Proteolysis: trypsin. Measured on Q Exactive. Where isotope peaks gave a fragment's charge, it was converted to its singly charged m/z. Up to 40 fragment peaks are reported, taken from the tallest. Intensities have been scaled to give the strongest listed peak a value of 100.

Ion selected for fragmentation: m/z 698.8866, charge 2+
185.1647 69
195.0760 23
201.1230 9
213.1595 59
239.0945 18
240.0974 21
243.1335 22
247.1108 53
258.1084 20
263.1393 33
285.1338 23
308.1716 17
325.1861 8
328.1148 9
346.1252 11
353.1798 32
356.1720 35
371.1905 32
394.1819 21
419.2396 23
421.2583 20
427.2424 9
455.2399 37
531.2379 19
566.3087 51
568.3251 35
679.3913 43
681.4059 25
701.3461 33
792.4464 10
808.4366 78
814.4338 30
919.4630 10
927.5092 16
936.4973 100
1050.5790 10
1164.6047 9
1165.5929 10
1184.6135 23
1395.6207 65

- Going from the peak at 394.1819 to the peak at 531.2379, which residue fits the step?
  The gap amounts to 137.0560; the matching residue is histidine (H) at residue mass 137.0589.

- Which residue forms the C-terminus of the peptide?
  Methionine, i.e. M.

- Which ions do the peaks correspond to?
  247.11 y2, 394.18 y3, 531.24 y4, 701.35 y6, 814.43 y7, 927.51 y8, 1184.61 y10, 213.16 b2, 185.16 a2, 308.17 int VAH, 353.18 int LEQ-H2O, 356.17 int AHF, 371.19 int LEQ, 421.26 int IVAH, 455.24 int VAHF

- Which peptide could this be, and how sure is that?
    VLEQLIVAHFPM, 99%

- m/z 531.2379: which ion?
  The ion y4 gives the peak at m/z 531.2379; it corresponds to the last 4 residues (HFPM), charge 1+.

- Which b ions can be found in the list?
  b2.